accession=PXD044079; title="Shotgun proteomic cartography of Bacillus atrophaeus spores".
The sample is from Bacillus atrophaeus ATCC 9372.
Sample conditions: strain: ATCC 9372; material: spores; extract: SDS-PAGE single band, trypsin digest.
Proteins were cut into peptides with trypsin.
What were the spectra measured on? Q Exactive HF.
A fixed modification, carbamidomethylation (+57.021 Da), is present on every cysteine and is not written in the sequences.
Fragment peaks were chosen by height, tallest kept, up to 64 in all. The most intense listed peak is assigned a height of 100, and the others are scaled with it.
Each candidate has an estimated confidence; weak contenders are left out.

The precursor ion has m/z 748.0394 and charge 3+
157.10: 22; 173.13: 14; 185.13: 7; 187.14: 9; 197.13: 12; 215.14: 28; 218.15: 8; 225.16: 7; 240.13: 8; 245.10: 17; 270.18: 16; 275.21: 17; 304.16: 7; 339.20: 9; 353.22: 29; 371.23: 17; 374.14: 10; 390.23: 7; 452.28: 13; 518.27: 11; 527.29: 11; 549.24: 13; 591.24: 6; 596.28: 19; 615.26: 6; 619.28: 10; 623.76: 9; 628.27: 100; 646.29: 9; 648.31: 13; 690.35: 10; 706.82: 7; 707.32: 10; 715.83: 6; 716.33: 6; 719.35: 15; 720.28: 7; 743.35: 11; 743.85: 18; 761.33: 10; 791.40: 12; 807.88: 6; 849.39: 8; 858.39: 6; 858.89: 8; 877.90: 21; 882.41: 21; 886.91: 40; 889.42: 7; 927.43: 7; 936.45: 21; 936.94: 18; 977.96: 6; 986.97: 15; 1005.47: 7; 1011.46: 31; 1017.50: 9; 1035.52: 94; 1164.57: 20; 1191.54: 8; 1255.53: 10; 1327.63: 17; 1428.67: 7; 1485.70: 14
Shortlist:
  GVLTVGTEGTYEPFTYHDKK | 0.99
Mods: none | Calculated monoisotopic mass: 2241.0954 Da | Mass error: +0.4 ppm | Intensity explained: 58% | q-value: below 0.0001 | Protein's organism: Bacillus atrophaeus | Precursor neutral mass: 2241.096 Da
Marked peaks: 157.10 b2, 187.14 int LT-CO, 197.13 int LT-H2O, 215.14 int LT, 270.18 b3, 275.21 y2, 353.22 b4-H2O, 371.23 b4, 390.23 y3, 452.28 b5-H2O, 518.27 y8++, 527.29 y4, 549.24 int FTYH, 690.35 y5, 743.35 y12++, 743.85 y12++ 13C, 761.33 int PFTYHD, 791.40 y6, 807.88 y13++, 849.39 y14-H2O++, 858.39 y14++, 858.89 y14++ 13C, 877.90 y15-H2O++, 886.91 y15++, 927.43 y16-H2O++, 936.45 y16++, 977.96 y17-H2O++, 986.97 y17++, 1017.50 y8-H2O, 1035.52 y8, 1164.57 y9, 1327.63 y10, 1428.67 y11, 1485.70 y12